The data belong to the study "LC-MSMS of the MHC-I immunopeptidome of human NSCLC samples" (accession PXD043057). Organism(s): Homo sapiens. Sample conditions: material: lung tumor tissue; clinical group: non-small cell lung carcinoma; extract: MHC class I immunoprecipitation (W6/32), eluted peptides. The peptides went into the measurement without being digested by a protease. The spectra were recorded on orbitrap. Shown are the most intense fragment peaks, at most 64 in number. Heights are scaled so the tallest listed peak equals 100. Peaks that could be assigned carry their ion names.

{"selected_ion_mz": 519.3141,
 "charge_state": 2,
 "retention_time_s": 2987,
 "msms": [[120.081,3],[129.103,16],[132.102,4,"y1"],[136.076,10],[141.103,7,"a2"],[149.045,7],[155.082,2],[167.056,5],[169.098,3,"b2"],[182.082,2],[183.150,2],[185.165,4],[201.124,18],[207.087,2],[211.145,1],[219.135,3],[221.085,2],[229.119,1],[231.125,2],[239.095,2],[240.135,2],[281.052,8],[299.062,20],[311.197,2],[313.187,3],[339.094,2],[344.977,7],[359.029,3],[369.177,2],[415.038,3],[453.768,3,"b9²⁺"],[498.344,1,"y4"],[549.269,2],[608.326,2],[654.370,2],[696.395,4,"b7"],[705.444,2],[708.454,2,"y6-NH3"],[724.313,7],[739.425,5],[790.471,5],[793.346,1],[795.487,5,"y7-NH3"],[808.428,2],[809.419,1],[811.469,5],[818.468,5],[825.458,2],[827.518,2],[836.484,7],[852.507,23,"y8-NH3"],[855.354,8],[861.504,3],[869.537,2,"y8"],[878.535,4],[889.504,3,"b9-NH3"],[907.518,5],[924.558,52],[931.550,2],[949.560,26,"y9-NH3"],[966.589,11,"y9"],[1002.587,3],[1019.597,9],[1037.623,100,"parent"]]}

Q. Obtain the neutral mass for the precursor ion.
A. Result 1036.614 Da; calc: (m/z − 1.00728) × 2.

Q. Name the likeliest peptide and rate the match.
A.
  APGSARRPLL, probability 99%

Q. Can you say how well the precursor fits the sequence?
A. m/z (calc) = 519.3144; error = -0.5 ppm.